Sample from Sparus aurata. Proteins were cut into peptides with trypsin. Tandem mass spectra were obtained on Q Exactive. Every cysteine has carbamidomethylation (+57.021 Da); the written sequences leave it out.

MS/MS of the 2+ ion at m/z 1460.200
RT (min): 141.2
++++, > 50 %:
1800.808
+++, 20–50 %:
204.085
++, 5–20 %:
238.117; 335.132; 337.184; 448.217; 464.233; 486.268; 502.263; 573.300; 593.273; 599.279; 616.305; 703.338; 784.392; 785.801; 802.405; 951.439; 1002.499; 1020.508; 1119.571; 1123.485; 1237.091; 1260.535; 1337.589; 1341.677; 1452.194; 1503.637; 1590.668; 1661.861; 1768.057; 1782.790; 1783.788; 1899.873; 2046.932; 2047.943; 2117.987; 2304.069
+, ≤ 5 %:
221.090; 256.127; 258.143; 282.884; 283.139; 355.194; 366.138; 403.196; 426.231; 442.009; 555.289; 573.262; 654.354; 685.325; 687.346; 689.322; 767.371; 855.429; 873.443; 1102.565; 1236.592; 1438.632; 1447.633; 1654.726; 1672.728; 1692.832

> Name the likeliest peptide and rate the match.
1) IGYNPASVAFVPISGWHGDNMLETSEK: confident

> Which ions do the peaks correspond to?
464.23 -> y4; 593.27 -> y5; 951.44 -> y8; 1123.49 -> y10; 1260.54 -> y11; 1503.64 -> y13; 1590.67 -> y14; 1800.81 -> y16; 1899.87 -> y17; 2046.93 -> y18; 2117.99 -> y19; 2304.07 -> y21; 1236.59 -> y23²⁺; 448.22 -> b4; 616.31 -> b6; 703.34 -> b7; 802.41 -> b8; 873.44 -> b9; 1020.51 -> b10; 1119.57 -> b11; 258.14 -> y2-H2O; 689.32 -> y6-NH3; 1782.79 -> y16-H2O; 1783.79 -> y16-NH3; 599.28 -> b6-NH3; 685.33 -> b7-H2O; 784.39 -> b8-H2O; 855.43 -> b9-H2O; 1002.50 -> b10-H2O; 1102.57 -> b11-NH3; 221.09 -> int. GY; 238.12 -> int. PAS-H2O; 256.13 -> int. PAS; 283.14 -> int. NPA; 335.13 -> int. GYN; 355.19 -> int. PASV; 426.23 -> int. PASVA; 573.30 -> int. PASVAF; 1237.09 -> y23²⁺ M+1; 2047.94 -> y18 M+1

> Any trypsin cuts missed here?
No missed cleavages.